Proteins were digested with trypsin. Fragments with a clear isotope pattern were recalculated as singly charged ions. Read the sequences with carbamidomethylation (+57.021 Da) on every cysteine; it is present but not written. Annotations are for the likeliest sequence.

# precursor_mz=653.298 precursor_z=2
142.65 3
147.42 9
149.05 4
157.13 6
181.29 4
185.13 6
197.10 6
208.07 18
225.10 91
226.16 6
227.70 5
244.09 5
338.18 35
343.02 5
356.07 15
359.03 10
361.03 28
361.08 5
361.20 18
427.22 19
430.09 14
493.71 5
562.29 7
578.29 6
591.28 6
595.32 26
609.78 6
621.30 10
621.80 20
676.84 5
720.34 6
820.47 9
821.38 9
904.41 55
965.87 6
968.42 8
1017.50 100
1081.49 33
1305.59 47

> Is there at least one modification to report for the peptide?
Yes, record oxidation on M4.

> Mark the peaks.
361.20 [y2 +WR], 591.28 [y4 +TE], 720.34 [y5 +E], 821.38 [y6 +T], 968.42 [y7 +M[Oxidation]], 1081.49 [y8 +L], 609.78 [y9²⁺ +H], 225.10 [b2 +SH], 338.18 [b3 +L], 904.41 [y7-CH4SO], 1017.50 [y8-CH4SO], 197.10 [a2], 621.30 [precursor-CH4SO²⁺], 1305.59 [precursor]

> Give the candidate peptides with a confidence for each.
SHLM[Oxidation]TETEWR
Confidence: 99%

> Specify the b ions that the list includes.
b2 and b3.

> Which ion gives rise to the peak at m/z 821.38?
The m/z 821.38 peak is y6, meaning the last 6 residues (TETEWR), charge 1+.

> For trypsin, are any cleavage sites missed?
No missed cleavages.